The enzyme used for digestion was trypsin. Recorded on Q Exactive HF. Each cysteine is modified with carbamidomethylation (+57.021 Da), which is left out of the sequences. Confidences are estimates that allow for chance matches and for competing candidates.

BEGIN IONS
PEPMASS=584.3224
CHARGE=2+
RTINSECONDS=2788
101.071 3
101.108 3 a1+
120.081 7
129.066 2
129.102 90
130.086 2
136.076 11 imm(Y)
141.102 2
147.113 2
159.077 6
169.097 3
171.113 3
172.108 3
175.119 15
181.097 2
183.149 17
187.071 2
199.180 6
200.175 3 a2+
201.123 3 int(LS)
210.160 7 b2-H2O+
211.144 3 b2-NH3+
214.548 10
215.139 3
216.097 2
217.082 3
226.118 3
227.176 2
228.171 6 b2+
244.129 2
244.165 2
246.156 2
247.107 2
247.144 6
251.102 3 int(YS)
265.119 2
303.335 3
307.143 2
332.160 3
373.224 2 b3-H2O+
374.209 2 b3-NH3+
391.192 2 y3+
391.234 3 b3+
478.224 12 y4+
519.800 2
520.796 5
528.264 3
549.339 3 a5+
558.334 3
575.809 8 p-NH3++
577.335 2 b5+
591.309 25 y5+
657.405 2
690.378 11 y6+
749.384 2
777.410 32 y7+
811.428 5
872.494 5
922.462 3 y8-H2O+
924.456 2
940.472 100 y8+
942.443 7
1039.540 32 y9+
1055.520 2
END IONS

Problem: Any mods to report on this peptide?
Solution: No, nothing to report.

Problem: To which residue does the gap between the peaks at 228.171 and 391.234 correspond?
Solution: A residue mass of 163.063, that of tyrosine (Y), matches the observed gap of 163.063.

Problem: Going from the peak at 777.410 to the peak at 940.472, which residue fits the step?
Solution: The match is tyrosine (Y): gap 163.062, residue mass 163.063.

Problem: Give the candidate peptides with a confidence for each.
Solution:
  KVYSVLSSRE [0.99]

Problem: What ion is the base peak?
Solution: Assignment for m/z 940.472: y8+, i.e. the last 8 residues (YSVLSSRE), charge 1+.

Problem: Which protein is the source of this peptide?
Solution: carbonic anhydrase (CA2, C0IX24), residues 307 to 316.

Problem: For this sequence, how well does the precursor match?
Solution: The mass error is +0.6 ppm, as the calculated m/z is 584.3220.